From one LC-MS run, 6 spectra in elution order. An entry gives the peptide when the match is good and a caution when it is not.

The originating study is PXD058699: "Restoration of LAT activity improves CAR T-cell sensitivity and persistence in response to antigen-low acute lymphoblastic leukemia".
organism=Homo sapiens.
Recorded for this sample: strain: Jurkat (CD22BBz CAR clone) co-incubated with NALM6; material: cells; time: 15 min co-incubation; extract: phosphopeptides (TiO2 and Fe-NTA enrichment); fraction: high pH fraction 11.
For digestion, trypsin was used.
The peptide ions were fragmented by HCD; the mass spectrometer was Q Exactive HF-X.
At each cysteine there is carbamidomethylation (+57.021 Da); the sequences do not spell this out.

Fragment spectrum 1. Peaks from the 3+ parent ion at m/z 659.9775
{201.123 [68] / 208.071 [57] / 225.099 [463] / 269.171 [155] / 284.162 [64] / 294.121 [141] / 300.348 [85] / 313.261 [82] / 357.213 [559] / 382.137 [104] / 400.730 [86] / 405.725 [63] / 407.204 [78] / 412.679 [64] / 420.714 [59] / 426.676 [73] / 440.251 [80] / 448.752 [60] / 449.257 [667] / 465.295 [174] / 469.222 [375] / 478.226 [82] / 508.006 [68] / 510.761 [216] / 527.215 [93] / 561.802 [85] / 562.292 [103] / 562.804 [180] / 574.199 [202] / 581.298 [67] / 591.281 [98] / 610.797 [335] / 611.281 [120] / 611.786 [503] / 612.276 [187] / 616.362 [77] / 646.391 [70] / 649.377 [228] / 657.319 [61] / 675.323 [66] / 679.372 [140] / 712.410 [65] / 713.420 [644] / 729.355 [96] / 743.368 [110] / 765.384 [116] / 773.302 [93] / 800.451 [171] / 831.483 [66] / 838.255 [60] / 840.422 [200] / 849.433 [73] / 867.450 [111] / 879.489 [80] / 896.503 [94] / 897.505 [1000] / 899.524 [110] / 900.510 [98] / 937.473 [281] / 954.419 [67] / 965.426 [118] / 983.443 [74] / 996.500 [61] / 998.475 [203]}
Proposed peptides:
1. TSSK(+4)ES(ph)S(ph)PIPSPTSDR(+6)K(+4) [20%]
2. TS(ph)SK(+4)ESS(ph)PIPSPTSDR(+6)K(+4) [15%]
3. T(ph)SSK(+4)ESS(ph)PIPSPTSDR(+6)K(+4) [15%]
4. TSS(ph)K(+4)ESS(ph)PIPSPTSDR(+6)K(+4) [15%]
5. none of these [35%]
Assigned peaks (best match): 313.261 is y2 | 357.213 is y6++ | 400.730 is y7++ | 440.251 is y8-H2O++ | 449.257 is y8++ | 616.362 is y5 | 713.420 is y6 | 773.302 is b7-H3PO4 | 800.451 is y7 | 879.489 is y8-H2O | 897.505 is y8 | 983.443 is b9-H3PO4

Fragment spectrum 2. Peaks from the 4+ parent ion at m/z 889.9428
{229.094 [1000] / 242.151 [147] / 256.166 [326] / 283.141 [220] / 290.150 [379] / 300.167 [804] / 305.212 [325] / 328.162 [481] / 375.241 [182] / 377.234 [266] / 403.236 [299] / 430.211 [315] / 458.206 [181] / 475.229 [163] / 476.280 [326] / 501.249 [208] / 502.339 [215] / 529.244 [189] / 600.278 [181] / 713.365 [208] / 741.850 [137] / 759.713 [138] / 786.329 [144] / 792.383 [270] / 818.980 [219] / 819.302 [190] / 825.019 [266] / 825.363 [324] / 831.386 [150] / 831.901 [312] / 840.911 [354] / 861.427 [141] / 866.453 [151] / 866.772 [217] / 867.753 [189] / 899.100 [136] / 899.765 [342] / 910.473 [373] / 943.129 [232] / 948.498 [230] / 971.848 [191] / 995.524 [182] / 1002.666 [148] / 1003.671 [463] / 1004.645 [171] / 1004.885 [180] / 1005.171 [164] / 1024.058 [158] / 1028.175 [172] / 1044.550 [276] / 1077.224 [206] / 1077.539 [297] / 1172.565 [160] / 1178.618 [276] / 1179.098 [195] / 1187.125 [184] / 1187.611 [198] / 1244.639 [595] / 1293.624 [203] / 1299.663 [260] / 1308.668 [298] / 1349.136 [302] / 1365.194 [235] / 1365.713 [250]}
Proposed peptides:
1. GGNVFAALIQDQS(ph)EEEEEEEK(+4)HPPK(+4)PAK(+4)PEK(+4) [90%]
Assigned peaks: 229.094 is b3 | 256.166 is AAL internal | 290.150 is FAA internal | 300.167 is a4 | 328.162 is b4 | 377.234 is y3 | 403.236 is FAAL internal | 458.206 is b5-NH3 | 475.229 is b5 | 502.339 is y9++ | 529.244 is b6-NH3 | 600.278 is b7-NH3 | 713.365 is b8-NH3 | 943.129 is y23+++ | 1003.671 is y9 | 1024.058 is y17++ | 1028.175 is y26+++ | 1187.125 is y20-H3PO4++ | 1244.639 is y21-H3PO4++ | 1293.624 is y21++ | 1308.668 is y22-H3PO4++ | 1349.136 is y22-NH3++ | 1365.194 is y23-H3PO4++

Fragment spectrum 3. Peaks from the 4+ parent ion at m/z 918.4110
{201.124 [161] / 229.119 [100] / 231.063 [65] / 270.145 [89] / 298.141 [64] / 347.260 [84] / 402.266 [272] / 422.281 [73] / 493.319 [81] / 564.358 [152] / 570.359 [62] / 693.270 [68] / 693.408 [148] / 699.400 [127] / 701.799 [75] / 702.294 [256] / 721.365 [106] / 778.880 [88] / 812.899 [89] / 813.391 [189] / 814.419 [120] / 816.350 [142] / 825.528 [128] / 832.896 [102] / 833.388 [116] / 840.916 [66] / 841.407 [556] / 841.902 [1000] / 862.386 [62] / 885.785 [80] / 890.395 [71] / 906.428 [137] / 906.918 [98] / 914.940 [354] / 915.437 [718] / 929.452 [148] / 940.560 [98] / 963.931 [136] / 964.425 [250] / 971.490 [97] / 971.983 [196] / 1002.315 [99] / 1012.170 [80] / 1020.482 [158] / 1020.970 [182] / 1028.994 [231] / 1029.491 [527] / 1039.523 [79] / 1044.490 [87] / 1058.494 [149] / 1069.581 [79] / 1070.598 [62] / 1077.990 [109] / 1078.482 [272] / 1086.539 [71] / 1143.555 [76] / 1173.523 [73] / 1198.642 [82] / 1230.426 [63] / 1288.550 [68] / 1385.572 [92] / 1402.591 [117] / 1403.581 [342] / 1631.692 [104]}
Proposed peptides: none found

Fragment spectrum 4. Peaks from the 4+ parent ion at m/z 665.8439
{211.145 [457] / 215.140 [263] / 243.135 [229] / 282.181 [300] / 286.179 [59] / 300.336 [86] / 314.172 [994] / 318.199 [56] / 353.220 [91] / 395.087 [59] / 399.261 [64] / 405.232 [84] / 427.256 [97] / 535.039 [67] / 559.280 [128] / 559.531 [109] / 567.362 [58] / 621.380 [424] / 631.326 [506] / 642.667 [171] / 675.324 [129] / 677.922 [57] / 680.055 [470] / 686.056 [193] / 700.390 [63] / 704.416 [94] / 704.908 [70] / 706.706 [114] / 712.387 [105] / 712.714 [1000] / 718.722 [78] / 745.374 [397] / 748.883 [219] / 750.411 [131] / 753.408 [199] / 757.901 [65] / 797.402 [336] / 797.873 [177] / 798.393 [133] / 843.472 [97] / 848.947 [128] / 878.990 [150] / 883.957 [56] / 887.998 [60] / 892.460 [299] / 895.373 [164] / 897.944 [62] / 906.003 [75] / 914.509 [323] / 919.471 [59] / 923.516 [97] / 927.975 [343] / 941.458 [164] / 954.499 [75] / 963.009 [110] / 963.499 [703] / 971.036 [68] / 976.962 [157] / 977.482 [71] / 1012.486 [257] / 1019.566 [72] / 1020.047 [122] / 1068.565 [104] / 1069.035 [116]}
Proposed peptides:
1. ALELPLAASSIPR(+6)PR(+6)T(ph)PS(ph)PESHR(+6) [98%]
Assigned peaks: 211.145 is LP internal | 215.140 is LE-CO internal | 243.135 is LE internal | 282.181 is PLA internal | 286.179 is a3 | 314.172 is b3 | 318.199 is y2 | 353.220 is PLAA internal | 399.261 is a4 | 405.232 is y3 | 427.256 is b4 | 631.326 is y5 | 675.324 is y17+++ | 745.374 is y19+++ | 748.883 is y12-H3PO4++ | 797.402 is y7-H3PO4 | 797.873 is y12++ | 848.947 is y14-H3PO4++ | 892.460 is y15-H3PO4++ | 895.373 is y7 | 897.944 is y14++ | 923.516 is b17-NH3++ | 927.975 is y16-H3PO4++ | 941.458 is y15++ | 963.499 is y17-H3PO4++ | 976.962 is y16++ | 1012.486 is y17++ | 1020.047 is y18-H3PO4++ | 1068.565 is y19-H3PO4++ | 1069.035 is y18++

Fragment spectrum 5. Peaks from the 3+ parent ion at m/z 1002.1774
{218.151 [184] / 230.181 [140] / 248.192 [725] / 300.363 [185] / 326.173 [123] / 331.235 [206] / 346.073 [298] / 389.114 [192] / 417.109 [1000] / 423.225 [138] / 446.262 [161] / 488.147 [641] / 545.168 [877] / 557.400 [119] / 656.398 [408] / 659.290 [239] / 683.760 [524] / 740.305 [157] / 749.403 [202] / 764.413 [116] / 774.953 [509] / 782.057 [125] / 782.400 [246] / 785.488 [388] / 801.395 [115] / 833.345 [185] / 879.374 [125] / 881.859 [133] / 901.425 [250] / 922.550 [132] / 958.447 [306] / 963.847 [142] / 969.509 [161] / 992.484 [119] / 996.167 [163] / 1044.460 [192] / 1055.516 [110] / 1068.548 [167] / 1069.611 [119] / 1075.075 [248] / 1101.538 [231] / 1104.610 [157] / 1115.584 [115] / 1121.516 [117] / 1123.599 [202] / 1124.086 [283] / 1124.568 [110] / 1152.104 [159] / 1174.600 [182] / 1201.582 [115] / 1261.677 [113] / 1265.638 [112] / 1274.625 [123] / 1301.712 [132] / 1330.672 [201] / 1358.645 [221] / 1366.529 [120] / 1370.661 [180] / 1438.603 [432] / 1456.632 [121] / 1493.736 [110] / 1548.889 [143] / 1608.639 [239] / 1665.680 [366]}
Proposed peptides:
1. ENS(ph)PAAFPDR(+6)EGVPPTALFHPMPVLPK(+4) [90%]
Assigned peaks: 230.181 is y2-H2O | 248.192 is y2 | 557.400 is y5 | 774.953 is y14++ | 785.488 is y7 | 922.550 is y8 | 969.509 is p-H3PO4+++ | 996.167 is p-H2O+++ | 1069.611 is y9 | 1104.610 is y20++ | 1358.645 is b13-H3PO4 | 1370.661 is b25-NH3++ | 1438.603 is b13-H2O | 1456.632 is b13 | 1548.889 is y14

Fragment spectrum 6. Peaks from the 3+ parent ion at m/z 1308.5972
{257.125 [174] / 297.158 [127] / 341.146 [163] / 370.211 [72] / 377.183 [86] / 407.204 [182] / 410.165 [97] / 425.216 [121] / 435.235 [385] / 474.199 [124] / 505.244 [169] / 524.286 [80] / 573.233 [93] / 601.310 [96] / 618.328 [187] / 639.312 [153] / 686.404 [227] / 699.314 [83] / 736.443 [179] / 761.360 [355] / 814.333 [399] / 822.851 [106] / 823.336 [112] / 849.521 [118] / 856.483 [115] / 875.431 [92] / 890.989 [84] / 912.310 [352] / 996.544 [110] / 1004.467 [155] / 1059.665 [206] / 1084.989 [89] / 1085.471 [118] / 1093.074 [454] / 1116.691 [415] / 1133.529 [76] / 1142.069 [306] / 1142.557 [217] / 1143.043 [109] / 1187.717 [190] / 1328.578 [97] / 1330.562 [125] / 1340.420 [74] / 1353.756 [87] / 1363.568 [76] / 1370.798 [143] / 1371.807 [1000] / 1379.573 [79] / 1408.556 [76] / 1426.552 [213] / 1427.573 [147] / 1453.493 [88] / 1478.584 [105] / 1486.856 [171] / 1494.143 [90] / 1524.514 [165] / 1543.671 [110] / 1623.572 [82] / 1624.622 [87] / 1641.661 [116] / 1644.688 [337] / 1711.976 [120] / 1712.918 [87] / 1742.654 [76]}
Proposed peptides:
1. TFQQIQEEEDDDYPGSYS(ph)PQDPSAGPLLTEELIK(+4) [95%]
Assigned peaks: 257.125 is QQ internal | 341.146 is PQD internal | 370.211 is QQI internal | 377.183 is b3 | 505.244 is b4 | 601.310 is b5-NH3 | 618.328 is b5 | 686.404 is y13++ | 736.443 is y6 | 849.521 is y7 | 856.483 is y16++ | 875.431 is b7 | 890.989 is y17-H3PO4++ | 1004.467 is b8 | 1059.665 is y9 | 1093.074 is y21-H3PO4++ | 1116.691 is y10 | 1133.529 is b9 | 1142.069 is y21++ | 1187.717 is y11 | 1363.568 is b11 | 1371.807 is y13 | 1478.584 is b12 | 1486.856 is y14 | 1624.622 is b13-NH3 | 1641.661 is b13 | 1711.976 is y16